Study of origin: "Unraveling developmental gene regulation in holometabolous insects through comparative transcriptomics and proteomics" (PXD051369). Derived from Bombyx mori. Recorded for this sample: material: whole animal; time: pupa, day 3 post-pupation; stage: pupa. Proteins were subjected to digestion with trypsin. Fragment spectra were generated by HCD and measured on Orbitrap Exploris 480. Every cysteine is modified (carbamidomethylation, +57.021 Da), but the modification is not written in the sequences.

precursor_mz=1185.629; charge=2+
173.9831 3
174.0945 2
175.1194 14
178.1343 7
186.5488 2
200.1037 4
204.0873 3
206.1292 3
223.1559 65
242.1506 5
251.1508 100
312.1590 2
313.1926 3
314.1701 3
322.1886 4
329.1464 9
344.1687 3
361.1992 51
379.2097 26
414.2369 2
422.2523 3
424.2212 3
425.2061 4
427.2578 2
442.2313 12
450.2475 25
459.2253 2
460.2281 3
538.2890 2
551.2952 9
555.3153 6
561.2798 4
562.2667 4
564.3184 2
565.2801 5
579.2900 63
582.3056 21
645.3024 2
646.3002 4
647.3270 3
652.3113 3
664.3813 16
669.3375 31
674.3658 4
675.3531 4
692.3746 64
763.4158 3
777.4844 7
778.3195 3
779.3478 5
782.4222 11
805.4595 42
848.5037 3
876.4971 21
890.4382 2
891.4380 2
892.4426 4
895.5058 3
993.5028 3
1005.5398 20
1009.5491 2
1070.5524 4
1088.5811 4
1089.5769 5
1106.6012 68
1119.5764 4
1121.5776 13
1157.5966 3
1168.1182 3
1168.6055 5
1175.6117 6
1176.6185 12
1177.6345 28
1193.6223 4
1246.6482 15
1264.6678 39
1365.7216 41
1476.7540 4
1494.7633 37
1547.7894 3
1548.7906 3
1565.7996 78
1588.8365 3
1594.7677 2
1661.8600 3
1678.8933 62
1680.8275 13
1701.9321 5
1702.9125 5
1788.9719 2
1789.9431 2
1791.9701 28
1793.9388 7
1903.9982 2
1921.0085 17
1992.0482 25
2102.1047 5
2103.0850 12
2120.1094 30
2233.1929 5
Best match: HLQAEIIAETSAPNIISPYFR
Posterior probability: 0.98
PTMs: none; Molecular formula: C108H168N28O32; Calculated mass: 2369.2379 Da; Bonds covered: 18 of 20
Interpreted peaks: [(175.12, "y1"), (322.19, "y2"), (582.31, "y4"), (669.34, "y5"), (782.42, "y6"), (895.51, "y7"), (1009.55, "y8"), (1177.63, "y10"), (1365.72, "y12"), (1494.76, "y13"), (1565.80, "y14"), (1678.89, "y15"), (1791.97, "y16"), (1921.01, "y17"), (1992.05, "y18"), (2120.11, "y19"), (2233.19, "y20"), (251.15, "b2"), (379.21, "b3"), (450.25, "b4"), (579.29, "b5"), (692.37, "b6"), (805.46, "b7"), (876.50, "b8"), (1005.54, "b9"), (1193.62, "b11"), (1264.67, "b12"), (1588.84, "b15"), (1701.93, "b16"), (565.28, "y4-NH3"), (652.31, "y5-NH3"), (1476.75, "y13-H2O"), (1547.79, "y14-H2O"), (1661.86, "y15-NH3"), (1904.00, "y17-NH3"), (2102.10, "y19-H2O"), (2103.09, "y19-NH3"), (361.20, "b3-H2O"), (561.28, "b5-H2O"), (562.27, "b5-NH3"), (674.37, "b6-H2O"), (675.35, "b6-NH3"), (1088.58, "b10-H2O"), (1175.61, "b11-H2O"), (1246.65, "b12-H2O"), (223.16, "a2"), (422.25, "a4"), (551.30, "a5"), (664.38, "a6"), (848.50, "a8"), (1176.62, "precursor-H2O²⁺"), (200.10, "internal-QA"), (242.15, "internal-LQ"), (314.17, "internal-AEI"), (329.15, "internal-QAE"), (427.26, "internal-AEII"), (442.23, "internal-LQAE"), (1089.58, "b10-H2O 13C"), (1548.79, "y14-H2O 13C")]